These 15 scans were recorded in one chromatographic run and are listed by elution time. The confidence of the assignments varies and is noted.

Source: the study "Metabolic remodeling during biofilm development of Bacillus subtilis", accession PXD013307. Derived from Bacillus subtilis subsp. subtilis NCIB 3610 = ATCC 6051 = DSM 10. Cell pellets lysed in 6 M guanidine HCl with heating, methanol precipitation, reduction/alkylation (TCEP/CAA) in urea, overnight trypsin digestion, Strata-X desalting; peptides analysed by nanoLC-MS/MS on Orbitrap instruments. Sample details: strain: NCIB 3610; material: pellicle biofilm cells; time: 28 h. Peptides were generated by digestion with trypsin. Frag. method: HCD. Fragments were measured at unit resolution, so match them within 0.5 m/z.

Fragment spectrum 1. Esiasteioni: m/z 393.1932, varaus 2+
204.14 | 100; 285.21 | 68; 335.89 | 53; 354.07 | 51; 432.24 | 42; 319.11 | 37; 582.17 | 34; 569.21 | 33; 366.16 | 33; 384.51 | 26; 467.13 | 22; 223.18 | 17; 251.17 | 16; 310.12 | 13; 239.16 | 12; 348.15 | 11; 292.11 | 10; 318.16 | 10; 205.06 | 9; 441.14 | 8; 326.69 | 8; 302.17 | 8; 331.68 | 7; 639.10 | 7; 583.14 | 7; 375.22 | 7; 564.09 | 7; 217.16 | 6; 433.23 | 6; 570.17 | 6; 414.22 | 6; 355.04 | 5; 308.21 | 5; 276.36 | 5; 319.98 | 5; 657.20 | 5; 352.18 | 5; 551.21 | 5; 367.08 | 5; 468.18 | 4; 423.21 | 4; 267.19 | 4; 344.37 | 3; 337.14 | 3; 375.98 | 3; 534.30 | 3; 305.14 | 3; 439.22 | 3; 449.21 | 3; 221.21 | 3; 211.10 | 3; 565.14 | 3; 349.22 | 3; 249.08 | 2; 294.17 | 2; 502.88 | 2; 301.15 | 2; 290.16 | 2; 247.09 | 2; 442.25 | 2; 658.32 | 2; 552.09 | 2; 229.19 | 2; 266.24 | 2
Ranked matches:
1. DTHIDGK	99%
Ions assigned:
- y2, 204.14
- y5++, 285.21
- y3, 319.11
- y6-H2O++, 326.69
- y6++, 335.89
- b3, 354.07
- b3 13C, 355.04
- y4, 432.24
- y4 13C, 433.23
- b4-H2O, 449.21
- b4, 467.13
- b4 13C, 468.18
- y5-H2O, 551.21
- y5-H2O 13C, 552.09
- y5, 569.21
- y5 13C, 570.17
- b5, 582.17
- b5 13C, 583.14

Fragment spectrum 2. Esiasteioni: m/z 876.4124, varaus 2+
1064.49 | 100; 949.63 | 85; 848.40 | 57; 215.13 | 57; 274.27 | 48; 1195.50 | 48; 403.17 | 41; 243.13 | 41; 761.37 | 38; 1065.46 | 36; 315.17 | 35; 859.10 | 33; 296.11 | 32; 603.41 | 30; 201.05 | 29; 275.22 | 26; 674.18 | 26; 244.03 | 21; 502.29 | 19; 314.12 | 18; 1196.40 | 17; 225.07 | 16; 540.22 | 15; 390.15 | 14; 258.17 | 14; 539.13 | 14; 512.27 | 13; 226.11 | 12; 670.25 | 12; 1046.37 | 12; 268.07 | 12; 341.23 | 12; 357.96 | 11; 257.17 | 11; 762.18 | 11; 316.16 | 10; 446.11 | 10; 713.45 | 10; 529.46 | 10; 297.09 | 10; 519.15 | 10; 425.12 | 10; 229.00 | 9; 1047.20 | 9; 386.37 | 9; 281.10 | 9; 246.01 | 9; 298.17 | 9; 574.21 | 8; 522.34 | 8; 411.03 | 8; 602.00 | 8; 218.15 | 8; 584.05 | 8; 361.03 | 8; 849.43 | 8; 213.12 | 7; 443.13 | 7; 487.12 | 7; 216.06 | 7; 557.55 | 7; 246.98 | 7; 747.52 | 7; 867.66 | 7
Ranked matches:
1. ELAENMDTSSATVEVR	99%
Ions assigned:
- a2, 215.13
- b2-H2O, 225.07
- b2, 243.13
- y2-NH3, 257.17
- y2, 274.27
- b3-H2O, 296.11
- b3, 314.12
- y3, 403.17
- b4-H2O, 425.12
- b4, 443.13
- y4, 502.29
- b5-H2O, 539.13
- b5-NH3, 540.22
- y5, 603.41
- b6-H2O, 670.25
- y7, 761.37
- y7 13C, 762.18
- y8, 848.40
- y8 13C, 849.43
- y9, 949.63
- y10, 1064.49
- y10 13C, 1065.46
- y11, 1195.50
- y11 13C, 1196.40

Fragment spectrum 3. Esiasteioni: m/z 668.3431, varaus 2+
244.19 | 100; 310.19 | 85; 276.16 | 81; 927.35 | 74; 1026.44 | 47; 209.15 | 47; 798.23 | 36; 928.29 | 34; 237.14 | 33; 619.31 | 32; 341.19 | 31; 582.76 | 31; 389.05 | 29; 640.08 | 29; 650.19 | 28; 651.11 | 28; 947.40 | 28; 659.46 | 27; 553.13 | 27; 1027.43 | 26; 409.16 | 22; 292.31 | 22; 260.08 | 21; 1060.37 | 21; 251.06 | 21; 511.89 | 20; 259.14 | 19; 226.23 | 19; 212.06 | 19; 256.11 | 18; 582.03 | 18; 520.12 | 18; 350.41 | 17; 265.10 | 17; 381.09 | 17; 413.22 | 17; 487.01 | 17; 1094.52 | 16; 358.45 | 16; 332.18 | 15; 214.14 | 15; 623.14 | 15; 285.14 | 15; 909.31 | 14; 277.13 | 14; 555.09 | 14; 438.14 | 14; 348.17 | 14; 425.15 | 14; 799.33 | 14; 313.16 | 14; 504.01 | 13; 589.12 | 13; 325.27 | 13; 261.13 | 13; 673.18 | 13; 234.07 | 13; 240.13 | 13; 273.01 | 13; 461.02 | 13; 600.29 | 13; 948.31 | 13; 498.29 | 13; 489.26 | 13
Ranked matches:
1. M(ox)QLMQVQNLSK	95%
Ions assigned:
- y2, 234.07
- b2, 276.16
- b3, 389.05
- y4, 461.02
- b4, 520.12
- y5, 589.12
- prec-H2O++, 659.46
- y8, 947.40
- y8 13C, 948.31
- y9, 1060.37

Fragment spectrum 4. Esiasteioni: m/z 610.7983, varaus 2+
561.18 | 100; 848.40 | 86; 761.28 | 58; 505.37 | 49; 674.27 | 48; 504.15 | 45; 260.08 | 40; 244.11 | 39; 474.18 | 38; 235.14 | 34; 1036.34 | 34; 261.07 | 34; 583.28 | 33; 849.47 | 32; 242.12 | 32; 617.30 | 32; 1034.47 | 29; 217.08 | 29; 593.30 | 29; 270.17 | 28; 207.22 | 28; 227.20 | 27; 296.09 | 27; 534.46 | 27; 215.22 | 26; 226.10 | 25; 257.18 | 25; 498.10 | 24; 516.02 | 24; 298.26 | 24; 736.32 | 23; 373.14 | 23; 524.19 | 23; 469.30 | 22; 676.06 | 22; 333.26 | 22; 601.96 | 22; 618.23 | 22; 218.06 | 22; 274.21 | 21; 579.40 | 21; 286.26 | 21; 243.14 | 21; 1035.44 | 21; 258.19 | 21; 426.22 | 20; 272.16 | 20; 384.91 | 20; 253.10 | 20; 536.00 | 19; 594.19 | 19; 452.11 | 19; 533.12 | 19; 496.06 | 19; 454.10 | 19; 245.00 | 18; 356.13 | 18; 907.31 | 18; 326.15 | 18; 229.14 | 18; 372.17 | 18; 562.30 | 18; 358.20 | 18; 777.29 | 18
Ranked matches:
1. GEWSSLSGLER	99%
Ions assigned:
- b3, 373.14
- y4, 474.18
- y5, 561.18
- y5 13C, 562.30
- prec-H2O++, 601.96
- y6, 674.27
- y7, 761.28
- y8, 848.40
- y8 13C, 849.47
- y9, 1034.47
- y9 13C, 1035.44

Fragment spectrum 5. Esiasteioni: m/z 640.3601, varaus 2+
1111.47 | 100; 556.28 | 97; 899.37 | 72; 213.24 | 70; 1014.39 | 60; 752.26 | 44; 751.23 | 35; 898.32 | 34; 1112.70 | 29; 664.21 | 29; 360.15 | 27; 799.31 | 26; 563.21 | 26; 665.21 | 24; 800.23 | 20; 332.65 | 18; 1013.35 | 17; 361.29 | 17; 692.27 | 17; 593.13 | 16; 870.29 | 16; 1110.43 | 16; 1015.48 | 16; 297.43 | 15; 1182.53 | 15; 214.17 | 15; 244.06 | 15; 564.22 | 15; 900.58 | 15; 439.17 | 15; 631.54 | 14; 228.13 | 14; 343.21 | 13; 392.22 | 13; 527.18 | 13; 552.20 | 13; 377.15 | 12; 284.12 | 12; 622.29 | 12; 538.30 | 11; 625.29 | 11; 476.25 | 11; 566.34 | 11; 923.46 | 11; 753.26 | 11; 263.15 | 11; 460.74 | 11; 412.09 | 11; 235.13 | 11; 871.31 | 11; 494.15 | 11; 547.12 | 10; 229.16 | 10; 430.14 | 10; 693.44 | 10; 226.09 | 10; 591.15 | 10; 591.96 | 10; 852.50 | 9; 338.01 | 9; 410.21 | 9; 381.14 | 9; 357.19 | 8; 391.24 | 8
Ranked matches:
1. QDIANLSIHLR	90%
Ions assigned:
- b2-H2O, 226.09
- b2, 244.06
- b3, 357.19
- b4-H2O, 410.21
- y4, 538.30
- y5, 625.29
- prec-H2O++, 631.54
- y7, 852.50
- y8, 923.46

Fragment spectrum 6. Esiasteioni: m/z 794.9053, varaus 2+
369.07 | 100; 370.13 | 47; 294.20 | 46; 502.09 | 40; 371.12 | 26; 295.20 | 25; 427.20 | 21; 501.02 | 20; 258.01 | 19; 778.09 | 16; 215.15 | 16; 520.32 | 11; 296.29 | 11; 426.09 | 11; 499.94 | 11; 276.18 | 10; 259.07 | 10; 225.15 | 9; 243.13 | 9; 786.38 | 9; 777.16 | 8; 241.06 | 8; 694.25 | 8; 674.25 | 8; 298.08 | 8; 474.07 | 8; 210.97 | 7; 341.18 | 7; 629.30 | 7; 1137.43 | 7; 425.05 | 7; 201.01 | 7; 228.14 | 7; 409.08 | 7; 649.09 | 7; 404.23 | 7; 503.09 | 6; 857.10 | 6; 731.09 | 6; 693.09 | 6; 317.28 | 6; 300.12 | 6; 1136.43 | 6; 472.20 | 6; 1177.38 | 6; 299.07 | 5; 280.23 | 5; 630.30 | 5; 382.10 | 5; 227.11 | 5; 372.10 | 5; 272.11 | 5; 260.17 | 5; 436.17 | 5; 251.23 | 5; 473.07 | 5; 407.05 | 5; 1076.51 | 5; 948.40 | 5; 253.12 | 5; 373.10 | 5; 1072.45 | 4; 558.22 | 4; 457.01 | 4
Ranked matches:
1. ELPISENLASVNM(ox)R	50%
Ions assigned:
- a2, 215.15
- b2-H2O, 225.15
- b2, 243.13
- y3, 436.17

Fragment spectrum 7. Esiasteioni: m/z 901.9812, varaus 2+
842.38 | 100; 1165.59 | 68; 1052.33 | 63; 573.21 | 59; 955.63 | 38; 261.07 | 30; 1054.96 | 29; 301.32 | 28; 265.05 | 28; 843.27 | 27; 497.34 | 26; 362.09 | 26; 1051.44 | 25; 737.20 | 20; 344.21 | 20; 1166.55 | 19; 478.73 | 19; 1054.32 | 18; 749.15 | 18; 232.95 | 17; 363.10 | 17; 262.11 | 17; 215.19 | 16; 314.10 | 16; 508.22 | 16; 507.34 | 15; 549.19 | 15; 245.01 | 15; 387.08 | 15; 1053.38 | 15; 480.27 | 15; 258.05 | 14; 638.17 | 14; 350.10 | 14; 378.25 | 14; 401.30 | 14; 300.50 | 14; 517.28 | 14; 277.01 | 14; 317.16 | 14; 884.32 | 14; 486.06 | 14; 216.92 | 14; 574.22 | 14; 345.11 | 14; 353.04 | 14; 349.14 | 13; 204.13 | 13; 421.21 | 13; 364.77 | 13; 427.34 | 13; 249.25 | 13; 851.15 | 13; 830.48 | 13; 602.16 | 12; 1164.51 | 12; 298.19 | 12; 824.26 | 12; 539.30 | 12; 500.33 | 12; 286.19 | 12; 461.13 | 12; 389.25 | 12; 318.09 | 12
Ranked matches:
1. TAQYADVVLPATPSLEK	90%
Ions assigned:
- y2-H2O, 258.05
- y3, 389.25
- b5-H2O, 517.28
- y5, 573.21
- y5 13C, 574.22
- b7, 749.15
- y8, 842.38
- y8 13C, 843.27
- y9, 955.63

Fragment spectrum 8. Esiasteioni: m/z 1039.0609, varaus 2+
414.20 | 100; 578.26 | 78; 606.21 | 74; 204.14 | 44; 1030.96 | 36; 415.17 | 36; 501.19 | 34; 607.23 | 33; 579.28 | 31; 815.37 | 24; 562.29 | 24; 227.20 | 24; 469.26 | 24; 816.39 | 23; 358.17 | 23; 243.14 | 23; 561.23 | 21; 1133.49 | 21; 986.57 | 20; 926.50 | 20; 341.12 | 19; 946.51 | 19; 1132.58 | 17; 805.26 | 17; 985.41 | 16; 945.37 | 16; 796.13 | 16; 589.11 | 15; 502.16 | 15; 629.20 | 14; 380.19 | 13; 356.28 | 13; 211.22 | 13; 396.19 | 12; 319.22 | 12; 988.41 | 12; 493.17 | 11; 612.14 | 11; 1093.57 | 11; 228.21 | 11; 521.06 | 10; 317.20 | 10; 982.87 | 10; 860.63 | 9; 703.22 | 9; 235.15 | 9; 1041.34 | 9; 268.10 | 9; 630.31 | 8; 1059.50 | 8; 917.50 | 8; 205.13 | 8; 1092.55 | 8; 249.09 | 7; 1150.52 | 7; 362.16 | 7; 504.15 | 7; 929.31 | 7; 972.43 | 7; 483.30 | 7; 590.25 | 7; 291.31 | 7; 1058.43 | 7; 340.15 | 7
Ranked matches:
1. ILNQHPLEFGLGEQSPLGK	99%
Ions assigned:
- y2, 204.14
- b2, 227.20
- y3, 317.20
- b3, 341.12
- y4-H2O, 396.19
- y4, 414.20
- y4 13C, 415.17
- b4, 469.26
- y5-H2O, 483.30
- y10++, 493.17
- y5, 501.19
- y5 13C, 502.16
- a5, 578.26
- b5, 606.21
- b5 13C, 607.23
- y6, 629.20
- b6, 703.22
- y8, 815.37
- b7, 816.39
- a8, 917.50
- b8, 945.37
- y10, 985.41
- prec-NH3++, 1030.96
- b9, 1092.55
- y11, 1132.58

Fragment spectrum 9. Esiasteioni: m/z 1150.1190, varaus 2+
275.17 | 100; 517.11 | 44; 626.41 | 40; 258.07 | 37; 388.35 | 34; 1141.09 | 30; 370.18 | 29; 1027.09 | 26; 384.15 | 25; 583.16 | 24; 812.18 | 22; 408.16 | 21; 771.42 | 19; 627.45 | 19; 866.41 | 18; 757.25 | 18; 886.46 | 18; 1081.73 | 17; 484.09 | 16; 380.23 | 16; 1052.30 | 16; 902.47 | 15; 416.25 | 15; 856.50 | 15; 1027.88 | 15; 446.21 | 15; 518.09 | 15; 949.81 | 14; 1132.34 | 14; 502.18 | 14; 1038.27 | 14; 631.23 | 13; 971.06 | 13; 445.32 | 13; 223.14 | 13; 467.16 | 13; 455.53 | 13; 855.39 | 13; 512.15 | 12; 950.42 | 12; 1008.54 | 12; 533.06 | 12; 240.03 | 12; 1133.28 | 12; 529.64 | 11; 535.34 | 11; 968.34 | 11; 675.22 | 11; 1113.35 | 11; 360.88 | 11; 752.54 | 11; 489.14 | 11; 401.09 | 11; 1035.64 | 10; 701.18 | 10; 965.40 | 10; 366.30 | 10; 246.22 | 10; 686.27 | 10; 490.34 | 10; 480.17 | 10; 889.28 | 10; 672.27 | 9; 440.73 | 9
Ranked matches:
1. HHIEPVVTISHYEMPLGLVK	99%
Ions assigned:
- y2, 246.22
- b2, 275.17
- b3-H2O, 370.18
- b3, 388.35
- y4, 416.25
- a4, 489.14
- b4, 517.11
- b4 13C, 518.09
- y6, 626.41
- y6 13C, 627.45
- y7, 757.25
- y8, 886.46
- b9-H2O, 1008.54
- y19++, 1081.73
- prec-H2O++, 1141.09

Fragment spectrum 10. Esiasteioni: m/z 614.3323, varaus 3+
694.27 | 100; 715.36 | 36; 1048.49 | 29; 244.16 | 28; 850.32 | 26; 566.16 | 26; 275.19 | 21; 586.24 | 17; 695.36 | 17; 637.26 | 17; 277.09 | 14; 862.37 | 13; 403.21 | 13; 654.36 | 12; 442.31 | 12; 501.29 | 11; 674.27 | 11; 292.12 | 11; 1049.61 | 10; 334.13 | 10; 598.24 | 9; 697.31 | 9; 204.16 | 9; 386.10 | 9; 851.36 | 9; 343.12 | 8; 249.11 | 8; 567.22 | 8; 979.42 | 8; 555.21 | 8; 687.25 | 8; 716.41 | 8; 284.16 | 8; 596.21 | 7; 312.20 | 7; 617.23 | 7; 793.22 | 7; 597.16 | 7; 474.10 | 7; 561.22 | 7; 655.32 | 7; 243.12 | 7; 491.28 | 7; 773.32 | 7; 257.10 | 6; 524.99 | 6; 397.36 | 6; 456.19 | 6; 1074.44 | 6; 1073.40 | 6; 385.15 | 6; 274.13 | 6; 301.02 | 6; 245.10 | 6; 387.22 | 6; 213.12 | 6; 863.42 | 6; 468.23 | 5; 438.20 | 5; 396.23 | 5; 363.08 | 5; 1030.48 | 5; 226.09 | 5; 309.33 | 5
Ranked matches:
1. KISLSSVFEGVGAYQAGK	99%
Ions assigned:
- y2, 204.16
- y3-H2O, 257.10
- y3, 275.19
- b3-NH3, 312.20
- y4-H2O, 385.15
- y4-NH3, 386.10
- y4, 403.21
- b4, 442.31
- a5, 501.29
- b10++, 524.99
- y5, 566.16
- y5 13C, 567.22
- b6-H2O, 598.24
- y6, 637.26
- y7, 694.27
- y7 13C, 695.36
- b7-H2O, 697.31
- b7, 715.36
- b7 13C, 716.41
- y8, 793.22
- y9, 850.32
- y9 13C, 851.36
- b8, 862.37
- b8 13C, 863.42
- y10, 979.42
- b10-H2O, 1030.48
- b10, 1048.49
- b10 13C, 1049.61

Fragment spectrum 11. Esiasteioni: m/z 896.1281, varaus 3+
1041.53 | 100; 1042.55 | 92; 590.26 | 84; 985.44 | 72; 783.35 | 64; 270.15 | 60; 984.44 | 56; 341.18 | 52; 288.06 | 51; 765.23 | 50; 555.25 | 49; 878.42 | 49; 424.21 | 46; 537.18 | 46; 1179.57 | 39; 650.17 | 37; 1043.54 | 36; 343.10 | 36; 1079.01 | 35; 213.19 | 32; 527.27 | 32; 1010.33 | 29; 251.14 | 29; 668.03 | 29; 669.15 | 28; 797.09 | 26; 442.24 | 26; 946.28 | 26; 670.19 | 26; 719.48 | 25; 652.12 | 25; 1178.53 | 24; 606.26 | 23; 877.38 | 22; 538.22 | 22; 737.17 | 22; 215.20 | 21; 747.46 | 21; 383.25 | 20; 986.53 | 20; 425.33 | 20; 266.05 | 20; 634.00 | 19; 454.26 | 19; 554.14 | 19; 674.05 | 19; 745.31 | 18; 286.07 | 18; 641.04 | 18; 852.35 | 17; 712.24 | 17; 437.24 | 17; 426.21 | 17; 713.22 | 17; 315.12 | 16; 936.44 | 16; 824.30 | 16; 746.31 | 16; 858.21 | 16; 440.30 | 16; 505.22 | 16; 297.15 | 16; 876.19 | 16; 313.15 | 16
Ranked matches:
1. DGDMLHKGEVIAELHGPAAALLSGER	90%
Ions assigned:
- y2-H2O, 286.07
- b3, 288.06
- b12++, 634.00
- y7, 745.31
- y17++ or b16++, 852.35
- b18++ or y19-H2O++, 936.44
- y10, 984.44
- y11, 1041.53
- y12, 1178.53

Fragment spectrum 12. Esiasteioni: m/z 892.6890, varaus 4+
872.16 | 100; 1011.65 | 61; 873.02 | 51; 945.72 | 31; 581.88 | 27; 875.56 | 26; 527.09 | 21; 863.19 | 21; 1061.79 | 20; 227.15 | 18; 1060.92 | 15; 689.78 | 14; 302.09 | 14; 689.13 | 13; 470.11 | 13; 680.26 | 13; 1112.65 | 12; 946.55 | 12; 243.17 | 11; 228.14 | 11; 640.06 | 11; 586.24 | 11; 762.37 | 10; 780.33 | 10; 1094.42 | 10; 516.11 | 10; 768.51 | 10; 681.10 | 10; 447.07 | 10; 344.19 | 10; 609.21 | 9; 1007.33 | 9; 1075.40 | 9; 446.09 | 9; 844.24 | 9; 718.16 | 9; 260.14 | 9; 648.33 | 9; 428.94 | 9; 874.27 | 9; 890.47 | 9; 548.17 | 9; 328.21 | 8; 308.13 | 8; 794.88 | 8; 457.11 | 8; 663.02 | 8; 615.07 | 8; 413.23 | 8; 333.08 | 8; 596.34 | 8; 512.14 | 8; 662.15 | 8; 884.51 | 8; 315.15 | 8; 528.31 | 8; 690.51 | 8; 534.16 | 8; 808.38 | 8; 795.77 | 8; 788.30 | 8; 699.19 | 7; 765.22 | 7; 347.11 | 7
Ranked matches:
1. YGSPETEEISLNGAVMFPGFVDSHLHLIGHGEK	90%
Ions assigned:
- b3, 308.13
- y3-H2O, 315.15
- y3, 333.08
- y4, 470.11
- b5-H2O, 516.11
- y5, 527.09
- b5, 534.16
- y6, 640.06
- y22+++, 788.30
- y14++, 794.88
- y16++, 872.16
- y8, 890.47
- y17++, 945.72
- y19++, 1060.92
- b10-H2O, 1075.40

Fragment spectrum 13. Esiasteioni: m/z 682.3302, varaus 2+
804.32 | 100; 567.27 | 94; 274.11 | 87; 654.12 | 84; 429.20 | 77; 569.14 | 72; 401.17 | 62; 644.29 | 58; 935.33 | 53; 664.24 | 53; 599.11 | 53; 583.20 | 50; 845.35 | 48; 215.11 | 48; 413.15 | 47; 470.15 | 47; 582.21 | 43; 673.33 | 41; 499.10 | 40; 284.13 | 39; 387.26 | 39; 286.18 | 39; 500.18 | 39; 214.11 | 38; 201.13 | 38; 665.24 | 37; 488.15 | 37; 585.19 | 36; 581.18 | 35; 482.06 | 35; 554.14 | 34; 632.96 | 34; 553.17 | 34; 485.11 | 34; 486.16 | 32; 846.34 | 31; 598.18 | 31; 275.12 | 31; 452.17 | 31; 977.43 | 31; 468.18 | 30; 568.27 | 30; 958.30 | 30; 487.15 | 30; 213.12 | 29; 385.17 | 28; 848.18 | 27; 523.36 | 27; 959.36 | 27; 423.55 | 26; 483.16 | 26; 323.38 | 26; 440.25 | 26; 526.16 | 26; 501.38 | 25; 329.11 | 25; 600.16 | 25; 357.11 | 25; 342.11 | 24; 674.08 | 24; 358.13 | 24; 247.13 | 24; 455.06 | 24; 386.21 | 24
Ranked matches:
1. (pyro)-QLGFMC(cam)GAELVR	99%
Ions assigned:
- y2, 274.11
- y3, 387.26
- b4, 429.20
- y8++, 468.18
- y6, 644.29
- prec-H2O++, 673.33
- y7, 804.32
- b8, 848.18
- y8, 935.33

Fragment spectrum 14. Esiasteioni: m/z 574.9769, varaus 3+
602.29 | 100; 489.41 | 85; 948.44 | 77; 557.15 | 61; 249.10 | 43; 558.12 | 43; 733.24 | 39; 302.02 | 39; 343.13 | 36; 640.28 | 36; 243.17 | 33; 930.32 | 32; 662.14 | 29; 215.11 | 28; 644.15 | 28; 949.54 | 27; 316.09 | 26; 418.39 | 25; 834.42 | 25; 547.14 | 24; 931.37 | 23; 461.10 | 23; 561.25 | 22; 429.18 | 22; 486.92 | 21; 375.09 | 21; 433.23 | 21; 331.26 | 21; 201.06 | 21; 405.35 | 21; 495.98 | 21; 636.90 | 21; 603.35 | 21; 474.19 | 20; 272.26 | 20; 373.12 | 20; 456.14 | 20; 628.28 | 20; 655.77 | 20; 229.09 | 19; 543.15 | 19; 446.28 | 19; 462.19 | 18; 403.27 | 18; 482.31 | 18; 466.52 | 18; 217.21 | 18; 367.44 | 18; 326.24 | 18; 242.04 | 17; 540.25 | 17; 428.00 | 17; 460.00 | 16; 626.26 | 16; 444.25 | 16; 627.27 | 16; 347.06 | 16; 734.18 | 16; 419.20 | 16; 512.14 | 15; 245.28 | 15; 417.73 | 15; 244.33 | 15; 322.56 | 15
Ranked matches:
1. TSMLQTINTMLASIAK	99%
Ions assigned:
- b3-H2O or y6++, 302.02
- y3, 331.26
- y8++, 417.73
- b4, 433.23
- y5, 489.41
- b9++, 495.98
- b5-H2O, 543.15
- b5 or b10++, 561.25
- y6, 602.29
- y6 13C, 603.35
- b6, 662.14
- y7, 733.24
- y7 13C, 734.18
- y8, 834.42
- y9, 948.44
- y9 13C, 949.54

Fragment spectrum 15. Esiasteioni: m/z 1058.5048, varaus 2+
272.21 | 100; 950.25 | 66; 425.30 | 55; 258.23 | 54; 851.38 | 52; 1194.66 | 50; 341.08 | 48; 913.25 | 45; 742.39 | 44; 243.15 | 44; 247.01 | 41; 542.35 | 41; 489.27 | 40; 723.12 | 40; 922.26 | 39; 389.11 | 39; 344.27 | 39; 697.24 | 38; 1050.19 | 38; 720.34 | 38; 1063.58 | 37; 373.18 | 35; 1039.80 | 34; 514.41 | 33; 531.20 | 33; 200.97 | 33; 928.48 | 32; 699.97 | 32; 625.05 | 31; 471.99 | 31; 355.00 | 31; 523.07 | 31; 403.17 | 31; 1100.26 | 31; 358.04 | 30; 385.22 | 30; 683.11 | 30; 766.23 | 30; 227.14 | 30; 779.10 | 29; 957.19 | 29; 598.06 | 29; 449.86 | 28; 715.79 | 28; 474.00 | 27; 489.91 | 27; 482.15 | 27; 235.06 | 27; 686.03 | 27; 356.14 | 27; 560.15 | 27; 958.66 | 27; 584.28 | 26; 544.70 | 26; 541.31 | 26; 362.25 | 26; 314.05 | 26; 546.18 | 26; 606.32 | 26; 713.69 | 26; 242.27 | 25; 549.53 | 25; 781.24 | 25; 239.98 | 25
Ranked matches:
1. DMLEAYQAMLVMTELAMR	99%
Ions assigned:
- b2, 247.01
- b4, 489.27
- b5, 560.15
- y10++, 598.06
- y12++, 697.24
- y6, 720.34
- b6, 723.12
- y13++, 779.10
- y7 or b7, 851.38
- b8, 922.26
- y8, 950.25
- y9, 1063.58
- y10, 1194.66